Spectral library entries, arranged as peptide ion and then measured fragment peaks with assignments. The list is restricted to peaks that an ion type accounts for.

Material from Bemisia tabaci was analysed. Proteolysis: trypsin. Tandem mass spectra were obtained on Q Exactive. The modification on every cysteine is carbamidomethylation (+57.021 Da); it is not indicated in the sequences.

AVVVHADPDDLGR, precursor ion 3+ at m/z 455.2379
[110.072,55] imm. H / [143.118,100] a2 / [171.113,30] b2 / [175.119,12] y1 / [209.103,11] int(HA) / [324.130,14] int(HAD) / [336.201,8] int(VVH) / [345.225,12] y3 /
[460.254,12] y4 / [498.229,46] y9^2 / [672.330,62] y6 / [858.396,11] y8
Chance of being right: 99%